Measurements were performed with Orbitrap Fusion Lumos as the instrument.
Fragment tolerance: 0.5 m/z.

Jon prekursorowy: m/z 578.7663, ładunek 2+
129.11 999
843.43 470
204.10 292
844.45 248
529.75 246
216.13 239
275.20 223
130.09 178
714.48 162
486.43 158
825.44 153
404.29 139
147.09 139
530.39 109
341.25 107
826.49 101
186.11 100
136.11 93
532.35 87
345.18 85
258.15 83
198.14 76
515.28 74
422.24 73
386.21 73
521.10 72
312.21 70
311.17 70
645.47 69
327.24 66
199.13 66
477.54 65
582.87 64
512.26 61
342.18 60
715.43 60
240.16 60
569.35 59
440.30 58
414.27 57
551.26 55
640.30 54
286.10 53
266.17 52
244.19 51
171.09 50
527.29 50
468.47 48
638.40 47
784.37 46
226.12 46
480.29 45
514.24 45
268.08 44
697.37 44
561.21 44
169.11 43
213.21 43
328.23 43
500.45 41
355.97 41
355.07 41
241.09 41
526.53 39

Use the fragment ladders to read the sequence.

Precursor at m/z 578.7663 and 2+, hence neutral mass 1155.518 Da.

y series, read from the C-terminus, beginning at water plus a proton (19.018):
y1 147.09: +128.07 = K/Q
y2 204.10: +57.01 = G
y3 275.20: +71.10 = A
y4 404.29: +129.09 = E
y5 532.35: +128.06 = K/Q
Delta mass, final y ion to intact peptide (MH+): 624.18 = a gap, left open

b fragments, read from the N-terminus, starting with one proton (1.007):
b2 216.13: +215.12 = a gap that fits K/Q + S, or N + T (order open)
b3 345.18: +129.05 = E
b ion 512.26: +167.08 = a gap, left open

Across the two ladders, b 512.26 to the complement of y 532.35: 112.92 = L/I

From these steps alone: <gap 215.12>E<gap 167.08>L(K/Q)EAG(K/Q). Leu and Ile weigh the same, so both are written L.

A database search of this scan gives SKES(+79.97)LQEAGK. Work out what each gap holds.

Gap 215.12 -> SK (215.127)
Gap 167.08 -> S(+79.97) (166.998)
Peptide mass: 1155.517 Da (calculated).

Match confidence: 99%
Identified fragments:
- y1-18, 129.11
- y1, 147.09
- y2-18, 186.11
- b2-18, 198.14
- y2, 204.10
- b2, 216.13
- y3-17, 258.15
- y3, 275.20
- b3-18, 327.24
- b3, 345.18
- y4-18, 386.21
- y4, 404.29
- b4-98, 414.27
- y9-98^2+, 486.43
- b4, 512.26
- y5-18, 514.24
- y5-17, 515.28
- b5-98, 527.29
- prec-98^2+, 529.75
- y5, 532.35
- y7-98, 714.48
- y7-98 isotope, 715.43
- b7-98, 784.37
- y8-98, 843.43
- y8-98 isotope, 844.45